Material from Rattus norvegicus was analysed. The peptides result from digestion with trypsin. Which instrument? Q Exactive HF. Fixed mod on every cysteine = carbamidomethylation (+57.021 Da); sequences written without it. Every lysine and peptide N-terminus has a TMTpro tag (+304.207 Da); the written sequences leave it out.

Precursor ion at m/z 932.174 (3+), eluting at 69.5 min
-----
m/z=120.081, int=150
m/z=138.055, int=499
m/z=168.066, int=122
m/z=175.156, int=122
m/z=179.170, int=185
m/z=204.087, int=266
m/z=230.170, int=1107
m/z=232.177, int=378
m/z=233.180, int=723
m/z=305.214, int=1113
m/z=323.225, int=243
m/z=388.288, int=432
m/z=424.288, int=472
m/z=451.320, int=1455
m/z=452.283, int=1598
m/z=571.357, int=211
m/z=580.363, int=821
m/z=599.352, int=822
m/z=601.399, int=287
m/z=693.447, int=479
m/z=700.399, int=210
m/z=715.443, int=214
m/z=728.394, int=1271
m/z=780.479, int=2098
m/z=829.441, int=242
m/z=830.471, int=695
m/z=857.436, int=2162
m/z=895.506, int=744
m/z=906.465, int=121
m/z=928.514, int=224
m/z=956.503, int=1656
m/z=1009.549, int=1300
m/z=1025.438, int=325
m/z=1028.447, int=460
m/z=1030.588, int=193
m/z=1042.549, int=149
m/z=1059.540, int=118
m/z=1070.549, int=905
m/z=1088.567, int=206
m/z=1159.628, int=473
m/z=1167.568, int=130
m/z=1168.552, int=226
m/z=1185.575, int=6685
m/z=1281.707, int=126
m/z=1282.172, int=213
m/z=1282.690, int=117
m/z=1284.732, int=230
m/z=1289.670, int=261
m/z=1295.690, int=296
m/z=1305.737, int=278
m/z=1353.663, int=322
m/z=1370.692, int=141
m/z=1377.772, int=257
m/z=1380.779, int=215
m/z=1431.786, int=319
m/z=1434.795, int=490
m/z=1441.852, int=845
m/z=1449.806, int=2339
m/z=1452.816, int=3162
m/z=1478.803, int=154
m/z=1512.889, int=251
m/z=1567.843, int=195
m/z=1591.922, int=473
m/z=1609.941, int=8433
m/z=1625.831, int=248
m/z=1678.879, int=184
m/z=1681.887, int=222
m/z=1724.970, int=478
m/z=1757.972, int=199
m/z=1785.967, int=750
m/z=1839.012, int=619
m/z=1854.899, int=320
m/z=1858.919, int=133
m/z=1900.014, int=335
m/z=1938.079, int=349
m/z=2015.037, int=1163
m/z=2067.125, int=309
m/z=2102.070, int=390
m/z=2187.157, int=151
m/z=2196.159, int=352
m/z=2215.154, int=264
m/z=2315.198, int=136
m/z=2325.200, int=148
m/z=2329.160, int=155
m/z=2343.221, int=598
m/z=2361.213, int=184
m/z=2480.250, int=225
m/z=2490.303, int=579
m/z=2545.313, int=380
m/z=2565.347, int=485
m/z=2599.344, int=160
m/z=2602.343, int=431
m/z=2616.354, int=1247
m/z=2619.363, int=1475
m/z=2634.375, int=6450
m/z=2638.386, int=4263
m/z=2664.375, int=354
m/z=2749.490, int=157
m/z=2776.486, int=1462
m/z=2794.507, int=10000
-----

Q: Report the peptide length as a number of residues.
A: It has 16 residues.

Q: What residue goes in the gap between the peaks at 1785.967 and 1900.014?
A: The gap is 114.047, which matches asparagine (N), residue mass 114.043.

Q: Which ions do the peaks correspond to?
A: 451.320 (y(1) +K) | 580.363 (y(2) +E) | 693.447 (y(3) +L) | 780.479 (y(4) +S) | 895.506 (y(5) +D) | 1009.549 (y(6) +N) | 1441.852 (y(7) +K) | 1512.889 (y(8) +A) | 1609.941 (y(9) +P) | 1724.970 (y(10) +D) | 1839.012 (y(11) +N) | 1938.079 (y(12) +V) | 2067.125 (y(13) +E) | 2196.159 (y(14) +E) | 2343.221 (y(15) +F) | 452.283 (b(1) +F) | 599.352 (b(2) +F) | 728.394 (b(3) +E) | 857.436 (b(4) +E) | 956.503 (b(5) +V) | 1070.549 (b(6) +N) | 1185.575 (b(7) +D) | 1353.663 (b(9) +PA) | 1785.967 (b(10) +K) | 1900.014 (b(11) +N) | 2015.037 (b(12) +D) | 2102.070 (b(13) +S) | 2215.154 (b(14) +L) | 1591.922 (y(9)-H2O) | 1167.568 (b(7)-H2O) | 1168.552 (b(7)-NH3) | 424.288 (a(1)) | 571.357 (a(2)) | 700.399 (a(3)) | 829.441 (a(4)) | 928.514 (a(5)) | 1042.549 (a(6)) | 1757.972 (a(10)) | 2187.157 (a(14)) | 2794.507 (p) | 601.399 (int. PAK) | 715.443 (int. PAKN) | 830.471 (int. PAKND) | 120.081 (imm(F)) | 305.214 (cleaved tag)

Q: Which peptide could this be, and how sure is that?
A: FFEEVNDPAKNDSLEK - very high, 99%

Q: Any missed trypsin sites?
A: Cleavage did not occur after K10; the total is 1.

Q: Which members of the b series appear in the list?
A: b1, b2, b3, b4, b5, b6, b7, b9, b10, b11, b12, b13 and b14.

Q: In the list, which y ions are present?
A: y1, y2, y3, y4, y5, y6, y7, y8, y9, y10, y11, y12, y13, y14 and y15.